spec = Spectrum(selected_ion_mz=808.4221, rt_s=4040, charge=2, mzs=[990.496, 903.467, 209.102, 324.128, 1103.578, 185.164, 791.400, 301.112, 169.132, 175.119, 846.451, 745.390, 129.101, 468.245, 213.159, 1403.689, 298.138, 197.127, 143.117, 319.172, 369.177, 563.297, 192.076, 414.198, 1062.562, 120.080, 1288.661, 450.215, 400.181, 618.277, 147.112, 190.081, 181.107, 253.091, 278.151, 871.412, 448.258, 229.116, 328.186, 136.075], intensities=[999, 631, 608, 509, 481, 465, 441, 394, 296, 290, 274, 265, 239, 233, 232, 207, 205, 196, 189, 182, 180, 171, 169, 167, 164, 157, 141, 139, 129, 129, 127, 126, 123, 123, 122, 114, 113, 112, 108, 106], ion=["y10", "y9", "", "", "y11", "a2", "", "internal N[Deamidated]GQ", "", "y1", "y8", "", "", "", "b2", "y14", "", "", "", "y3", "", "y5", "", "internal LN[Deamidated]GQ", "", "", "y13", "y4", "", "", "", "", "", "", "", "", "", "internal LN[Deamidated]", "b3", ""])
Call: VLN[Deamidated]GQLSGPSVLMSGR
Probability correct: 99%
Calculated mass: 1614.8399 Da; Precursor mass error: -6.4 ppm; Intensity explained: 50%; Bond coverage: 10 of 15; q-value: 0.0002; Source protein: SCP2 domain-containing protein (NITMOv2_0591, A0A0K2G8V3); Taxon: Nitrospira moscoviensis; Precursor neutral mass: 1614.830 Da; Order not fixed by the main ion series: V1-L2, G4-Q5, P9-V11, S14-G15

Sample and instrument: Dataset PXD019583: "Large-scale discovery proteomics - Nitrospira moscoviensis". Sampled organism(s): Nitrospira moscoviensis. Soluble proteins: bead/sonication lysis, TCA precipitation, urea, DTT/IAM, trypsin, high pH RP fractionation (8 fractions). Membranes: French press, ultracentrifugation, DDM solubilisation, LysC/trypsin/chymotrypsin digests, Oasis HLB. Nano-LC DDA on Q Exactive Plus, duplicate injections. Sample details: run type: fraction series; strain: M-1; genome: NZ_CP011801.1; material: cells; medium: NOB mineral salts medium with nitrite; setting: membrane bioreactor, steady state; extract: soluble protein fraction, high pH reversed-phase fractionated; fraction: high pH fraction 6. Digestion protease: trypsin.